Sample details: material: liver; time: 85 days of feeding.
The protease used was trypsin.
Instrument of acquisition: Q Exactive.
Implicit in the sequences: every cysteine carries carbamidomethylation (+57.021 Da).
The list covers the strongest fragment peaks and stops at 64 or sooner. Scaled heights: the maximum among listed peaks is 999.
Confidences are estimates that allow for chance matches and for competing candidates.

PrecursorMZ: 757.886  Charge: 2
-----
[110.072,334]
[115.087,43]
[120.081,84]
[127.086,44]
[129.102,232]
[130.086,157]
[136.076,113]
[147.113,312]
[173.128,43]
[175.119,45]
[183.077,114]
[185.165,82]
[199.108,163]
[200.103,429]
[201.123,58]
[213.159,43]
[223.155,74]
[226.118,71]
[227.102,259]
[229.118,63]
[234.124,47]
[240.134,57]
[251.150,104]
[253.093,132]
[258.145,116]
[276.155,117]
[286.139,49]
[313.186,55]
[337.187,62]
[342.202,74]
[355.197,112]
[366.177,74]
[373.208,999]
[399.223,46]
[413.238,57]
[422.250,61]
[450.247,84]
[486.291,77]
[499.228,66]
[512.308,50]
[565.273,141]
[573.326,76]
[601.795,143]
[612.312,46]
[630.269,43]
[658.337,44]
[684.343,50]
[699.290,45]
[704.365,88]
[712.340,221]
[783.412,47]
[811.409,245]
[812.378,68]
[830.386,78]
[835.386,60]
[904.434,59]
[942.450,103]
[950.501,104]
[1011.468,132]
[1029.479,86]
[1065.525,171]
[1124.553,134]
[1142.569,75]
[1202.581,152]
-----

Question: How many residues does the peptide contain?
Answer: 13 amino acid residues.

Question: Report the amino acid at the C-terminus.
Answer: K = lysine.

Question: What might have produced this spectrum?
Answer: AQLHDFVMSLPEK, almost certain

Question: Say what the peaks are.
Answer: 147.113: y(1) +K, 276.155: y(2) +E, 373.208: y(3) +P, 486.291: y(4) +L, 573.326: y(5) +S, 704.365: y(6) +M, 950.501: y(8) +FV, 1065.525: y(9) +D, 1202.581: y(10) +H, 601.795: y(10)^2, 658.337: y(11)^2 +L, 200.103: b(2) +AQ, 313.186: b(3) +L, 450.247: b(4) +H, 565.273: b(5) +D, 712.340: b(6) +F, 811.409: b(7) +V, 942.450: b(8) +M, 1029.479: b(9) +S, 1142.569: b(10) +L, 129.102: y(1)-H2O, 130.086: y(1)-NH3, 258.145: y(2)-H2O, 355.197: y(3)-H2O, 183.077: b(2)-NH3, 1011.468: b(9)-H2O, 1124.553: b(10)-H2O, 422.250: a(4), 684.343: a(6), 783.412: a(7), 173.128: int(SL-CO), 199.108: int(PE-CO), 201.123: int(SL), 223.155: int(LH-CO), 227.102: int(PE), 251.150: int(LH), 253.093: int(HD), 366.177: int(LHD), 499.228: int(HDFV), 110.072: Imm-H, 120.081: Imm-F

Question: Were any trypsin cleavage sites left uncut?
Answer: None.